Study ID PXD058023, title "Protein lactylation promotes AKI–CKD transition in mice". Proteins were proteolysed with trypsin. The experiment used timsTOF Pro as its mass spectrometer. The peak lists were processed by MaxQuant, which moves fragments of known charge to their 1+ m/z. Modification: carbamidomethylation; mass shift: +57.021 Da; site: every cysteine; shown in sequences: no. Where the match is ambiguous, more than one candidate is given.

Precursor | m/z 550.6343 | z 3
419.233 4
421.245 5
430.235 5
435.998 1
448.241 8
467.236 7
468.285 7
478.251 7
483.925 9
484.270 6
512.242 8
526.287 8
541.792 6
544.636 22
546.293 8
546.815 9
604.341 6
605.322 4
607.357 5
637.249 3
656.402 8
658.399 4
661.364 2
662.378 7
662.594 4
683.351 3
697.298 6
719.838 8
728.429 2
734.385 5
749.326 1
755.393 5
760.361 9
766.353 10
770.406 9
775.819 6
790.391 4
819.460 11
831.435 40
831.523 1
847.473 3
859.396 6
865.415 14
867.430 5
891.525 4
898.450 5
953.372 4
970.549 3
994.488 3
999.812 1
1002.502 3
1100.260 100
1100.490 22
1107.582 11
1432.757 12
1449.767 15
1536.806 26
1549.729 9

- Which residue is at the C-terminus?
  R, arginine.

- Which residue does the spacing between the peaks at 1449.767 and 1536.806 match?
  They sit 87.039 apart, and that matches serine (S) (residue mass 87.032).

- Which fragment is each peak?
  y6 (734.385), y7 +P (831.435), y8 +Y (994.488), y9 +L (1107.582), y10 2+ +K[+86.0368] (661.364), y11 +Q (1449.767), y12 +S (1536.806), b5 (656.402), b6 +Y (819.460), y11-NH3 (1432.757), b4-NH3 (526.287), p-H2O 3+ (544.636)

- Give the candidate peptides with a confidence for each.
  {"LSQK[+86.0368]LYPDTTNKR": "85%"}

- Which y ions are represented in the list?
  y6, y7, y8, y9, y10, y11 and y12.

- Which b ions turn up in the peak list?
  b5 and b6.